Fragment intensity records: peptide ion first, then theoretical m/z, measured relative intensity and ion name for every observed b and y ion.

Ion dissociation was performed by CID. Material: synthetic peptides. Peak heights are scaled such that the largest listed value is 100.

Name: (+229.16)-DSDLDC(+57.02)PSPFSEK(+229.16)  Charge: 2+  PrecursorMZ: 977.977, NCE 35
• 345.197 6 = b1+
• 376.276 9 = y1+
• 432.229 2 = b2+
• 505.318 4 = y2+
• 547.256 36 = b3+
• 592.350 9 = y3+
• 660.340 7 = b4+
• 739.419 2 = y4+
• 775.367 100 = b5+
• 836.472 26 = y5+
• 923.504 8 = y6+
• 935.398 19 = b6+
• 1020.556 31 = y7+
• 1032.451 2 = b7+
• 1119.483 10 = b8+
• 1180.587 72 = y8+
• 1295.614 9 = y9+
• 1363.604 4 = b10+
• 1408.698 19 = y10+
• 1450.636 2 = b11+
• 1523.725 2 = y11+
• 1579.678 6 = b12+
• 1610.757 5 = y12+

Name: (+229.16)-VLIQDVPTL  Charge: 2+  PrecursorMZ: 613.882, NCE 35
• 233.150 2 = y2+
• 330.202 65 = y3+
• 555.407 2 = b3+
• 672.356 1 = y6+
• 683.465 1 = b4+
• 798.492 2 = b5+
• 897.561 100 = b6+
• 898.524 69 = y8+

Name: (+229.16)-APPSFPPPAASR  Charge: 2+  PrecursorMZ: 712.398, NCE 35
• 299.669 2 = y6++
• 301.207 24 = b1+
• 348.195 3 = y7++
• 398.260 2 = b2+
• 501.278 2 = y5+
• 513.772 6 = y10++
• 562.298 100 = y11++
• 582.345 3 = b4+
• 598.331 4 = y6+
• 695.383 32 = y7+
• 729.413 10 = b5+
• 826.466 1 = b6+
• 842.452 4 = y8+
• 929.484 5 = y9+
• 1026.537 8 = y10+
• 1123.589 58 = y11+
• 1162.646 1 = b10+
• 1249.678 2 = b11+

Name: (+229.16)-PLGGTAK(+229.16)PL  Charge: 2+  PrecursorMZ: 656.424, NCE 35
• 229.155 1 = y2+
• 440.307 10 = b2+
• 497.328 6 = b3+
• 542.350 100 = b7++
• 554.350 4 = b4+
• 586.413 4 = y3+
• 590.876 15 = b8++
• 726.435 4 = b6+
• 758.497 2 = y5+
• 815.519 5 = y6+
• 872.540 14 = y7+
• 985.624 3 = y8+
• 1083.693 7 = b7+

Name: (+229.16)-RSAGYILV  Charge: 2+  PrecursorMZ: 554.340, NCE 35
• 231.170 7 = y2+
• 344.254 2 = y3+
• 382.716 16 = b5++
• 386.271 1 = b1+
• 439.258 67 = b6++
• 473.303 3 = b2+
• 495.800 100 = b7++
• 544.340 3 = b3+
• 601.362 1 = b4+
• 764.425 12 = b5+
• 877.509 35 = b6+
• 990.593 6 = b7+

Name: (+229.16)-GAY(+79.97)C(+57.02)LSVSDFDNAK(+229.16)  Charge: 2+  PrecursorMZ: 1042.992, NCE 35
• 358.229 2 = b2+
• 376.276 27 = y1+
• 447.313 8 = y2+
• 513.259 3 = y7++
• 561.356 66 = y3+
• 562.793 10 = y8++
• 601.258 11 = b3+
• 662.851 1 = y10++
• 676.383 10 = y4+
• 742.866 5 = y11++
• 761.289 12 = b4+
• 823.451 72 = y5+
• 864.381 4 = y12++
• 874.373 31 = b5+
• 899.900 3 = y13++
• 938.478 15 = y6+
• 961.405 31 = b6+
• 1025.510 100 = y7+
• 1060.474 11 = b7+
• 1124.578 14 = y8+
• 1147.506 4 = b8+
• 1211.611 30 = y9+
• 1262.533 52 = b9+
• 1324.695 5 = y10+
• 1409.601 9 = b10+
• 1484.725 6 = y11+
• 1524.628 56 = b11+
• 1638.671 4 = b12+
• 1709.708 10 = b13+
• 1727.755 8 = y12+
• 1798.792 2 = y13+

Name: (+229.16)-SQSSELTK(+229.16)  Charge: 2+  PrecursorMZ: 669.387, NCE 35
• 317.202 17 = b1+
• 360.229 4 = y4++
• 376.276 66 = y1+
• 445.261 25 = b2+
• 447.261 4 = y6++
• 477.323 48 = y2+
• 511.290 6 = y7++
• 532.293 39 = b3+
• 590.407 100 = y3+
• 619.325 78 = b4+
• 719.450 36 = y4+
• 748.367 70 = b5+
• 806.482 45 = y5+
• 861.452 62 = b6+
• 893.514 66 = y6+
• 962.499 38 = b7+
• 1021.573 23 = y7+

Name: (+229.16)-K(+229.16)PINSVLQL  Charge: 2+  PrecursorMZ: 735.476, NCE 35
• 260.160 1 = y2+
• 373.245 1 = y3+
• 456.308 2 = b4++
• 499.824 7 = b5++
• 549.358 22 = b6++
• 559.345 1 = y5+
• 587.428 14 = b1+
• 605.900 59 = b7++
• 669.929 100 = b8++
• 797.565 2 = b3+
• 883.525 4 = y8+
• 911.608 2 = b4+
• 998.640 2 = b5+
• 1097.708 8 = b6+
• 1210.792 10 = b7+

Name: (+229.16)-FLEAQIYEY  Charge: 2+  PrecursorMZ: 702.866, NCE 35
• 311.124 9 = y2+
• 474.187 28 = y3+
• 490.323 3 = b2+
• 587.271 7 = y4+
• 619.365 7 = b3+
• 690.402 6 = b4+
• 715.330 3 = y5+
• 786.367 3 = y6+
• 818.461 35 = b5+
• 931.545 100 = b6+
• 1094.608 39 = b7+
• 1223.651 6 = b8+

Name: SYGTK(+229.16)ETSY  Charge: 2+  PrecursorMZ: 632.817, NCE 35
• 182.081 3 = y1+
• 251.103 14 = b2+
• 269.113 31 = y2+
• 308.124 6 = b3+
• 370.161 11 = y3+
• 409.172 8 = b4+
• 428.734 1 = y5++
• 448.240 3 = b6++
• 479.258 3 = y6++
• 499.203 39 = y4+
• 507.769 100 = y7++
• 542.280 42 = b8++
• 589.301 14 = y8++
• 766.430 43 = b5+
• 856.461 22 = y5+
• 895.472 45 = b6+
• 957.509 7 = y6+
• 996.520 48 = b7+
• 1014.531 34 = y7+
• 1083.552 2 = b8+